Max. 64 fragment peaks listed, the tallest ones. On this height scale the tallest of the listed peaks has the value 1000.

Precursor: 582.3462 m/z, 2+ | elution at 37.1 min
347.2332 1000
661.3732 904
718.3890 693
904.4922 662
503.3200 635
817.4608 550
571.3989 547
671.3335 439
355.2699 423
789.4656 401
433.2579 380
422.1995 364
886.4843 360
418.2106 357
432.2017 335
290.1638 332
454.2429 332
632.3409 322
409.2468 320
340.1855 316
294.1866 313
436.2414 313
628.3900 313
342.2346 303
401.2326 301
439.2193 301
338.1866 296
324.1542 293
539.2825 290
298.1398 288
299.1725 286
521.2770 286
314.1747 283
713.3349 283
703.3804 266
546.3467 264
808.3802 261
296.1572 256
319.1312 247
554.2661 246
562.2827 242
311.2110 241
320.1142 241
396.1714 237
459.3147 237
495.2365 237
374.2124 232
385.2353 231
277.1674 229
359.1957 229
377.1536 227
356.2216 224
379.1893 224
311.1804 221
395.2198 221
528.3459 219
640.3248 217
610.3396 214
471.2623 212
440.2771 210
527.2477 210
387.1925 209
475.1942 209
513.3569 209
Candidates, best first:
#1 RLYLDGVSLK (very strong)
Precursor mass error: +5.9 ppm | Backbone bonds with an ion: 6 of 9 | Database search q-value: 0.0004 | Source protein: Polygalacturonase (LOC123439243, A0A8I6XJD0) | Position in protein: 370-379 | Species: Hordeum vulgare | Neutral mass: 1162.678 Da
Peak labels: 347.23 is y3 | 503.32 is y5 | 433.26 is b3 | 546.35 is b4 | 661.37 is b5 | 718.39 is b6 | 817.46 is b7 | 904.49 is b8 | 886.48 is b8-H2O | 789.47 is a7

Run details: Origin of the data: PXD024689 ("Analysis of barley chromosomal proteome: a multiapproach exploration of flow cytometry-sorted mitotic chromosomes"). This one is from Hordeum vulgare. Digested with trypsin. MS/MS acquired on maXis.